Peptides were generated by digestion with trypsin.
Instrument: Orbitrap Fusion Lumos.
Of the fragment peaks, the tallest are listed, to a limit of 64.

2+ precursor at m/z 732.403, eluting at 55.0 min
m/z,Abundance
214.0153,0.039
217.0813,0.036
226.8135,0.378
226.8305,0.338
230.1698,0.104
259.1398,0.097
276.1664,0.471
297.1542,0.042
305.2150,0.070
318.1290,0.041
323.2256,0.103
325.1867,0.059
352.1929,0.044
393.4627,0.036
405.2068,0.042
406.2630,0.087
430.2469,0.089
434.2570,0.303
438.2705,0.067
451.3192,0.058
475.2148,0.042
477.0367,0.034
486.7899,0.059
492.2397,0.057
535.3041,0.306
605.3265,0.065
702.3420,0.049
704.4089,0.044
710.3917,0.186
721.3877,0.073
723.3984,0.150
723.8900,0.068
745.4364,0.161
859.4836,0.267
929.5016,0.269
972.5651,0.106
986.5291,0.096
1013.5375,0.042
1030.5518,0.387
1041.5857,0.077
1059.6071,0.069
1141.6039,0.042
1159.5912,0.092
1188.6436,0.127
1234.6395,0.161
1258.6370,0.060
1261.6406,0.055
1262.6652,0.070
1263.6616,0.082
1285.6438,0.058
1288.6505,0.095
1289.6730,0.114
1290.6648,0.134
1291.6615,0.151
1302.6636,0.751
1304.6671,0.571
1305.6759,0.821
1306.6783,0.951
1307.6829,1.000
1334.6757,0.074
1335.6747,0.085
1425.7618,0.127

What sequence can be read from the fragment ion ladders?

Precursor m/z 732.403 at 2+ works out to 1462.791 Da neutral mass.

y ladder as read from the C-terminus, with water plus a proton (19.018) as the base:
y2 276.1664: +257.1486 = a gap that may be R + T (this step gives no order)
y3 405.2068: +129.0404 = E
y4 492.2397: +87.0329 = S
y5 605.3265: +113.0868 = L/I
y ion 929.5016: +324.1751 = residues not identified by this step
y ion 1030.5518: +101.0502 = T
From the last y ion to the intact peptide (MH+): 433.25 = E with the terminal +304.21

b-ion series, N-terminus onward, starting at 1.007 (a proton):
b1 434.2570: +433.2497 = E with the terminal +304.21
b2 535.3041: +101.0471 = T
b4 745.4364: +210.1323 = a gap that may be L/I + P (this step gives no order)
b5 859.4836: +114.0472 = N
b6 972.5651: +113.0815 = L/I
b7 1059.6071: +87.0420 = S
b8 1188.6436: +129.0365 = E
b9 1289.6730: +101.0294 = T
From the end of the b ladder to the whole peptide (MH+, less water): 156.12 = R

Putting the steps together: (+304.21)-ET{210.1323}NLSETR. This is not a full sequence. Any L could be I.

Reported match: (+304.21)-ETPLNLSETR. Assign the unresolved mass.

210.1323: PL, 210.137 by calculation
The whole peptide comes to 1462.795 Da, against 1462.791 measured.

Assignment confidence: 0.99
Peak identities: 259.1398: y2-NH3; 276.1664: y2; 305.2150: cleaved tag; 318.1290: internal SET; 325.1867: internal PLN; 405.2068: y3; 406.2630: a1; 434.2570: b1; 438.2705: internal PLNL; 475.2148: y4-NH3; 492.2397: y4; 535.3041: b2; 605.3265: y5; 702.3420: y6-NH3; 723.3984: precursor-H2O^2; 723.8900: precursor-NH3^2; 745.4364: b4; 859.4836: b5; 929.5016: y8; 972.5651: b6; 1013.5375: y9-NH3; 1030.5518: y9; 1041.5857: b7-H2O; 1059.6071: b7; 1188.6436: b8; 1289.6730: b9